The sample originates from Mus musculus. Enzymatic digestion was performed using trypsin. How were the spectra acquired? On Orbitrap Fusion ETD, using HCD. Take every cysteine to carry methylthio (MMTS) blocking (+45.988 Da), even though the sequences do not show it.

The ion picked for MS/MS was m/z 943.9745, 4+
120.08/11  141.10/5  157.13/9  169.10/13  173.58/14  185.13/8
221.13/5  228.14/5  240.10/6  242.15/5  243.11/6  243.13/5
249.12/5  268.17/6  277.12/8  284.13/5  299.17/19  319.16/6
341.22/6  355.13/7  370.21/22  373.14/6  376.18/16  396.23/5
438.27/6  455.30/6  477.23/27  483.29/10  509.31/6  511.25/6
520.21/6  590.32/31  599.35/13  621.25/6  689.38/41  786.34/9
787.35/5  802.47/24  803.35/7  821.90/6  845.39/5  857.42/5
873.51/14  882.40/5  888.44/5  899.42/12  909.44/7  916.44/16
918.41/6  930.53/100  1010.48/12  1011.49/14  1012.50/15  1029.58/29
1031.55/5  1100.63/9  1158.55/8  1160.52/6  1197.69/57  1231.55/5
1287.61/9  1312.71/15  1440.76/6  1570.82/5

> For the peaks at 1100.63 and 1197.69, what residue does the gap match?
That is a gap of 97.06, so it matches proline (P) (residue mass 97.05).

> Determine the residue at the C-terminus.
K (lysine).

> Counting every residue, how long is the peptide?
It contains 36 residues.

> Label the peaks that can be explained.
- 319.16: y3 +GDK
- 376.18: y4 +G
- 477.23: y5 +T
- 590.32: y6 +L
- 689.38: y7 +V
- 802.47: y8 +I
- 873.51: y9 +A
- 930.53: y10 +G
- 1100.63: y12 +AV
- 1197.69: y13 +P
- 599.35: y13++
- 1312.71: y14 +D
- 1440.76: y15 +Q
- 185.13: b2 +AL
- 299.17: b3 +N
- 370.21: b4 +A
- 483.29: b5 +L
- 803.35: b8 +CNG
- 916.44: b9 +L
- 1287.61: b12 +IEE
- 786.34: b8-NH3
- 899.42: b9-NH3
- 1012.50: b10-NH3
- 157.13: a2
- 455.30: a5
- 141.10: internal PA-CO
- 169.10: internal PA
- 221.13: internal TF-CO
- 228.14: internal LN
- 242.15: internal GAI
- 243.11: internal NQ
- 243.13: internal IE
- 249.12: internal TF
- 268.17: internal PAV
- 277.12: internal FE
- 284.13: internal DPA
- 341.22: internal VGAI
- 355.13: internal EQD-H2O
- 373.14: internal EQD
- 396.23: internal PAVGA
- 509.31: internal PAVGAI
- 520.21: internal FEQD
- 120.08: Imm-F

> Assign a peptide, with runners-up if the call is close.
- ALNALCNGLIEELNQALETFEQDPAVGAIVLTGGDK [very high]

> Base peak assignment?
Ion y10 is the peak at m/z 930.53: the last 10 residues (GAIVLTGGDK), charge 1+.